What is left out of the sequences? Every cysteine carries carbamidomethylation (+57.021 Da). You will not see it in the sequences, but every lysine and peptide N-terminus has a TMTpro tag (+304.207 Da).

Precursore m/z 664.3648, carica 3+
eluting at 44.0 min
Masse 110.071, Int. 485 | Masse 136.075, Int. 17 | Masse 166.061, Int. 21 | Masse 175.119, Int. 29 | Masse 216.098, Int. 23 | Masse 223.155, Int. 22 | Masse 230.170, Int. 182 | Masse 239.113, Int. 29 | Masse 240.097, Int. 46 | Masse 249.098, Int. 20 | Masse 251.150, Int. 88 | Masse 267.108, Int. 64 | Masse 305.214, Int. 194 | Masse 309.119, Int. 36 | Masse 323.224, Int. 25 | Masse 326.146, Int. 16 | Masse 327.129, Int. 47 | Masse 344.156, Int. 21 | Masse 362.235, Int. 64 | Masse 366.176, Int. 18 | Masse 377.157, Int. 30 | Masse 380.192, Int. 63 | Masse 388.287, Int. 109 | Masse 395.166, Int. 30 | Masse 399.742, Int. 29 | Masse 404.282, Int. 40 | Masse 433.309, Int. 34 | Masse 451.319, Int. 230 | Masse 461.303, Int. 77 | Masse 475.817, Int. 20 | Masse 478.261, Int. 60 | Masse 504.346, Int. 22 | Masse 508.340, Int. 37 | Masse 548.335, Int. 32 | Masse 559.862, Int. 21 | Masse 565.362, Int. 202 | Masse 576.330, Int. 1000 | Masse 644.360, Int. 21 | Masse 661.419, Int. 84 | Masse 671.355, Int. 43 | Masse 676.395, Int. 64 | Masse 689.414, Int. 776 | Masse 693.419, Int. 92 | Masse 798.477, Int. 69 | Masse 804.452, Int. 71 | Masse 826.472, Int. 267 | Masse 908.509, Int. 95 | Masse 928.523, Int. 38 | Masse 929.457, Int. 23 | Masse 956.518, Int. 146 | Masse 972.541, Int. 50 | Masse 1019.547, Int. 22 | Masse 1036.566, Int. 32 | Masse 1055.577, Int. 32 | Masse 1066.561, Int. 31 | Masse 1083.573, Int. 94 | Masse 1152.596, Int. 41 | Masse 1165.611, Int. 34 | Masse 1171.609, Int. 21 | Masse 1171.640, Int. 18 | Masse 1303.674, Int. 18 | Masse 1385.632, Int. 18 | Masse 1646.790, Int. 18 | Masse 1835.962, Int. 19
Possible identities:
* GVDLHEQSQQNK: 99%
Mods: only the fixed ones
Formula: C72[13C]14H141N21[15N]4O28
Calculated monoisotopic mass: 1990.0729 Da
Share of listed intensity explained: 80%
Cleavages seen: 10 of 11
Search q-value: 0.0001
Protein: Ras-related protein Rab-5B (Rab5b, P61021)
Residues: 198-209
Organism: Mus musculus
Observed mass: 1990.073 Da
Residues the ladder does not order: S8-Q9
Ions assigned: 451.32 [y1]; 565.36 [y2]; 693.42 [y3]; 908.51 [y5]; 1036.57 [y6]; 1165.61 [y7]; 362.24 [b1]; 461.30 [b2]; 576.33 [b3]; 689.41 [b4]; 826.47 [b5]; 478.26 [b6^2+]; 1083.57 [b7]; 676.40 [y3-17]; 804.45 [y4-17]; 1019.55 [y6-17]; 1152.60 [b8-18]; 433.31 [a2]; 548.34 [a3]; 661.42 [a4]; 798.48 [a5]; 1055.58 [a7]; 216.10 [internal QS]; 223.16 [internal LH-28]; 239.11 [internal HE-28]; 249.10 [internal HE-18]; 251.15 [internal LH]; 267.11 [internal HE]; 326.15 [internal QSQ-18]; 344.16 [internal QSQ]; 366.18 [internal DLH]; 377.16 [internal HEQ-18]; 380.19 [internal LHE]; 395.17 [internal HEQ]; 110.07 [imm. H]; 305.21 [intact tag]

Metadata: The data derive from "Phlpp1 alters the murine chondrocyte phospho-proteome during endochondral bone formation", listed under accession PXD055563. Taxonomy: Mus musculus. Recorded for this sample: material: chondrocytes; extract: total protein (unenriched); fraction: 11. Enzyme: trypsin. The measurements were made on Orbitrap Fusion Lumos.